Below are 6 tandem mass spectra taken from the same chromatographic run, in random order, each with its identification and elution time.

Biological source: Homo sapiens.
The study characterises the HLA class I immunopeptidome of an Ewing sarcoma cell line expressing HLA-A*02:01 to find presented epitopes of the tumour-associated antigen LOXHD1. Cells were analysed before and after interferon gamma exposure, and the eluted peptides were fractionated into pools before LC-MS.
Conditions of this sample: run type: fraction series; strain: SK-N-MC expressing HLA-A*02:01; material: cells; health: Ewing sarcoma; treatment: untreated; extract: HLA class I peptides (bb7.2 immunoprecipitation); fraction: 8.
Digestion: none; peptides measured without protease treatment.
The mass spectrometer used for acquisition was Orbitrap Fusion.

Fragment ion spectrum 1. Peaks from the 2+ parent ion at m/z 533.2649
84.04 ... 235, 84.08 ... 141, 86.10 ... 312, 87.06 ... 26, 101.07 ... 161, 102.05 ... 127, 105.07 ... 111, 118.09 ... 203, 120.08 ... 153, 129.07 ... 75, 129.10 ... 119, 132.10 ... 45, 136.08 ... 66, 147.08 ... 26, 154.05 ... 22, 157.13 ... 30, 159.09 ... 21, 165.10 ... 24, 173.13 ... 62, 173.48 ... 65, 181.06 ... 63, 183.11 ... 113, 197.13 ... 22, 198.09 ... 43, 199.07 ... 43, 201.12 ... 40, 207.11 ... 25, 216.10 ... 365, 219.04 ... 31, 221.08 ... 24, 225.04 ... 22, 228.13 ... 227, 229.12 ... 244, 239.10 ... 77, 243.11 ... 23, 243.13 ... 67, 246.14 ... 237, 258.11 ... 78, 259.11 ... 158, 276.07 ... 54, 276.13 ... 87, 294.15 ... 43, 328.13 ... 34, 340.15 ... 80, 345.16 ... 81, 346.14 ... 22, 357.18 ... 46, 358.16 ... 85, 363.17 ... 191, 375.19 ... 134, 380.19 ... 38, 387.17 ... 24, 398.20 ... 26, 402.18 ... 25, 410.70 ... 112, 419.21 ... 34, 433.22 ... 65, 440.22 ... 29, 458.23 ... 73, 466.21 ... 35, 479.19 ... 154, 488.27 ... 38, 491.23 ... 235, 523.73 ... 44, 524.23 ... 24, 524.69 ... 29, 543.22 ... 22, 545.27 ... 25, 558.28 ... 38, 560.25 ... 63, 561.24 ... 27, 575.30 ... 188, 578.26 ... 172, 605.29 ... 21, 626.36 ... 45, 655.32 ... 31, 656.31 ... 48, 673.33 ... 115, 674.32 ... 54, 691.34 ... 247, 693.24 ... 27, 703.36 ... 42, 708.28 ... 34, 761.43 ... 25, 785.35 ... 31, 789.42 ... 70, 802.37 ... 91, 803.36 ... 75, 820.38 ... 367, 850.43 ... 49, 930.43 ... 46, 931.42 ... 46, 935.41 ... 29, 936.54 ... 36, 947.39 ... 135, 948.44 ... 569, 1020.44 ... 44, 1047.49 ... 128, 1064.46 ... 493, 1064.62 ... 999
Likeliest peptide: SQFQSLEQV - confident
Fragment assignments: 84.04 imm(E-H2O), 86.10 imm(L/I), 101.07 imm(Q), 102.05 imm(E), 118.09 y1, 120.08 imm(F), 173.13 SL-CO internal, 183.11 SL-H2O internal, 198.09 b2-H2O, 199.07 b2-NH3, 201.12 SL internal, 216.10 b2, 228.13 y2-H2O, 229.12 y2-NH3, 243.13 LE internal, 246.14 y2, 258.11 EQ internal, 276.13 QF internal, 345.16 b3-H2O, 346.14 b3-NH3, 357.18 y3-H2O, 358.16 y3-NH3, 363.17 b3, 375.19 y3, 458.23 QSLE internal, 488.27 y4, 491.23 b4, 558.28 y5-NH3, 560.25 b5-H2O, 561.24 b5-NH3, 575.30 y5, 578.26 b5, 673.33 b6-H2O, 691.34 b6, 703.36 y6, 802.37 b7-H2O, 803.36 b7-NH3, 820.38 b7, 850.43 y7, 930.43 b8-H2O, 931.42 b8-NH3, 948.44 b8
Recorded at 65.0 min

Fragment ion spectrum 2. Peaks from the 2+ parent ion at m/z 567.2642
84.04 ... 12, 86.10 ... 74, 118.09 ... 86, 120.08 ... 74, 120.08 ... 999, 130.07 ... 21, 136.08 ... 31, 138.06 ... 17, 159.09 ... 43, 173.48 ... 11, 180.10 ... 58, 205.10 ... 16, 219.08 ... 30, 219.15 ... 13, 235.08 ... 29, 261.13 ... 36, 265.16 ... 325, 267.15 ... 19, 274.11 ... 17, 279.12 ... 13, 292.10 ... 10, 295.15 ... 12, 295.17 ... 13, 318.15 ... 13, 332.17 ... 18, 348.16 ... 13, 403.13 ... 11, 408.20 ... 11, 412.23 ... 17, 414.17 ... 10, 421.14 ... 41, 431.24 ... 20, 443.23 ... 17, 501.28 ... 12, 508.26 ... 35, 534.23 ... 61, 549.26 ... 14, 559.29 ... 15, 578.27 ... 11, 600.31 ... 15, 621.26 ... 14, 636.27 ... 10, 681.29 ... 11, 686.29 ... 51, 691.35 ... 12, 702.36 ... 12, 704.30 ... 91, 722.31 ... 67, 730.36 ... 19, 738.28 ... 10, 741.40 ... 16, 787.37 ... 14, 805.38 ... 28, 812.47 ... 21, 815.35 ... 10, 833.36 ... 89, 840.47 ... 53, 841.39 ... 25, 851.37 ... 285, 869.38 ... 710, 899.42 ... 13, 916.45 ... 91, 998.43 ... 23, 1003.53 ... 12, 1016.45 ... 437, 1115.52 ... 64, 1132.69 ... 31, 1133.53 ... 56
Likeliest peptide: IM(ox)SGESTFFV - confident
Fragment assignments: 86.10 imm(L/I), 118.09 y1, 120.08 imm(F), 235.08 M(ox)S internal, 261.13 b2, 265.16 y2, 267.15 FF-CO internal, 274.11 SGE internal, 292.10 M(ox)SG internal, 295.15 FF internal, 348.16 b3, 412.23 y3, 421.14 M(ox)SGE internal, 534.23 b5, 600.31 y5, 621.26 b6, 704.30 b7-H2O, 722.31 b7, 805.38 b8-CH4SO, 841.39 a8, 851.37 b8-H2O, 869.38 b8, 998.43 b9-H2O, 1016.45 b9, 1133.53 parent
Recorded at 82.6 min

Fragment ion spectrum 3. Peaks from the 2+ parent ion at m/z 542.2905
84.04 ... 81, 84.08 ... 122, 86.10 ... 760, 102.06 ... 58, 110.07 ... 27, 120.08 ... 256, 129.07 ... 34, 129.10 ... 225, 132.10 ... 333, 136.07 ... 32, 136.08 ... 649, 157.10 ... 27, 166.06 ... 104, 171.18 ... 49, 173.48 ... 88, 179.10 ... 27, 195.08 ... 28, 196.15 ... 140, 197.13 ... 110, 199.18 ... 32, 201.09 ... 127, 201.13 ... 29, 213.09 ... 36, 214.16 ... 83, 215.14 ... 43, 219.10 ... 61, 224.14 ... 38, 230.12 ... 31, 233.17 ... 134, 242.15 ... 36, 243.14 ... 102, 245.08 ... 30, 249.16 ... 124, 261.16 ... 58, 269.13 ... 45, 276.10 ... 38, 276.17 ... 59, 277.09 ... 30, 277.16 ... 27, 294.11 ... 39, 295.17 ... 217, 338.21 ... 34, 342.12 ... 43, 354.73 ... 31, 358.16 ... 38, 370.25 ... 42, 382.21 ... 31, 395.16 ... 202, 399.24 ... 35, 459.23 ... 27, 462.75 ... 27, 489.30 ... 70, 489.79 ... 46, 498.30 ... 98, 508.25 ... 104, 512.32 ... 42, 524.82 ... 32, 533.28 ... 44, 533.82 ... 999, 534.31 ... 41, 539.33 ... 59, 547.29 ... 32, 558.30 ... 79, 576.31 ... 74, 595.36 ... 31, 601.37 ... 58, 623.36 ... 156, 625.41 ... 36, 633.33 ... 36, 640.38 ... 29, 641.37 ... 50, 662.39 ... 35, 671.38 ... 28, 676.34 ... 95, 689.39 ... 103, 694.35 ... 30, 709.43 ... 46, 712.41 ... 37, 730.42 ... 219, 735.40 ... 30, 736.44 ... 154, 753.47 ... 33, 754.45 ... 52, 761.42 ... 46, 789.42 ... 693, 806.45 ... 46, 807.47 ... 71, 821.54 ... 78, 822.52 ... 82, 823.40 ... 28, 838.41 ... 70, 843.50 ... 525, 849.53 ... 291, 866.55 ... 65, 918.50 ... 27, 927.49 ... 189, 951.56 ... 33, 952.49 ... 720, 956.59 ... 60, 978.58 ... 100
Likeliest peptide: GVFKDEIYI - fairly confident
Fragment assignments: 84.04 imm(E-H2O), 84.08 imm(K-NH3), 86.10 imm(L/I), 102.06 imm(E), 120.08 imm(F), 129.10 a2, 132.10 y1, 136.08 imm(Y), 157.10 b2, 276.17 a3, 277.16 y2-H2O, 295.17 y2, 358.16 DEI internal, 547.29 b5, 676.34 b6, 761.42 a7, 789.42 b7, 927.49 y7, 952.49 b8
Likely co-fragmented peptide: FLESVITQM(ox) (2+), giving 166.06 y1, 261.16 b2, 294.11 y2, 395.16 y3, 508.25 y4, 576.31 b5, 689.39 b6, 694.35 y6, 823.40 y7
Recorded at 75.4 min

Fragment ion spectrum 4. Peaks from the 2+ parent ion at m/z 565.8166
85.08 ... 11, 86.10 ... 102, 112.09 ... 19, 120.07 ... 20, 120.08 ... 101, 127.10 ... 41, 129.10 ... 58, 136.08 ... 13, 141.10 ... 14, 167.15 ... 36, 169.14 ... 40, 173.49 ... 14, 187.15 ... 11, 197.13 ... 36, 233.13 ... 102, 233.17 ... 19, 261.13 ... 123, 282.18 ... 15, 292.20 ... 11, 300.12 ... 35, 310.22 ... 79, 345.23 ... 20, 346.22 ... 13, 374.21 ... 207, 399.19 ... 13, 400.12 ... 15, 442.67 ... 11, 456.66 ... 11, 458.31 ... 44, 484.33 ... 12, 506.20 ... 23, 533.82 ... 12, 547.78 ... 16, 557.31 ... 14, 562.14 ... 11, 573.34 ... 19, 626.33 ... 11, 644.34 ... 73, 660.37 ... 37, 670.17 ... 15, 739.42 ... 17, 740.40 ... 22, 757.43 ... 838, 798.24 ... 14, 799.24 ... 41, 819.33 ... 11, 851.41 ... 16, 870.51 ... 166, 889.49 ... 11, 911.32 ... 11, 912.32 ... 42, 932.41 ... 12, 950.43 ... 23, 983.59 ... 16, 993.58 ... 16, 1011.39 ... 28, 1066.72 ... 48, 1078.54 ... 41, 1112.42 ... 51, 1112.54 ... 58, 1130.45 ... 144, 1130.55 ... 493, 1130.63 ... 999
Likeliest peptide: M(ox)LLPSDVARL - confident
Fragment assignments: 86.10 imm(L/I), 112.09 imm(R-NH3), 197.13 b2-CH4SO, 233.13 a2, 261.13 b2, 300.12 PSD internal, 310.22 b3-CH4SO, 346.22 a3, 374.21 b3, 399.19 PSDV internal, 458.31 y4, 533.82 parent-CH4SO(2+), 557.31 parent-NH3(2+), 573.34 y5, 626.33 PSDVAR internal, 660.37 y6, 739.42 y7-H2O, 740.40 y7-NH3, 757.43 y7, 870.51 y8, 983.59 y9, 1130.63 parent
Recorded at 71.2 min

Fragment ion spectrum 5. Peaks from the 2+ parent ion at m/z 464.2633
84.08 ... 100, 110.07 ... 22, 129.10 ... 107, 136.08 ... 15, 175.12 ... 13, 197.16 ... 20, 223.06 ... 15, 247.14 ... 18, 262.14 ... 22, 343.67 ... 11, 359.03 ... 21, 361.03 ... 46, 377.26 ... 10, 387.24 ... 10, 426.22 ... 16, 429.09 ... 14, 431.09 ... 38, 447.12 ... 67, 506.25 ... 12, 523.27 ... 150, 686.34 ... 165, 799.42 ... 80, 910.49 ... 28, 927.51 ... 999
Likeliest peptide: KIYPGHGR - confident
Fragment assignments: 84.08 imm(K-NH3), 110.07 imm(H), 136.08 imm(Y), 175.12 y1, 262.14 y5(2+), 343.67 y6(2+), 377.26 a3, 387.24 b3-H2O, 426.22 y4, 506.25 y5-NH3, 523.27 y5, 686.34 y6, 799.42 y7, 927.51 parent
Recorded at 19.4 min

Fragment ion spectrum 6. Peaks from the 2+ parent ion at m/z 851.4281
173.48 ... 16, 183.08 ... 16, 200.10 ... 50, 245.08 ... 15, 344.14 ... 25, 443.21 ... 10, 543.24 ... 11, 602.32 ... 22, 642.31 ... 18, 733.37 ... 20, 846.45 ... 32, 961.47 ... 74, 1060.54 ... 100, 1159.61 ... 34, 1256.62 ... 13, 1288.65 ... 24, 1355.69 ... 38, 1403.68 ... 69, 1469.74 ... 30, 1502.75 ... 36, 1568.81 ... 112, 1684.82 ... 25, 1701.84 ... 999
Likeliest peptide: AQVDEVVDIMRVNVD - confident
Fragment assignments: 183.08 b2-NH3, 200.10 b2, 344.14 VDE internal, 443.21 VDEV internal, 543.24 b5, 602.32 y5, 642.31 b6, 733.37 y6, 846.45 y7, 961.47 y8, 1060.54 y9, 1159.61 y10, 1256.62 b11, 1288.65 y11, 1355.69 b12, 1403.68 y12, 1469.74 b13, 1502.75 y13, 1568.81 b14, 1701.84 parent
Recorded at 85.3 min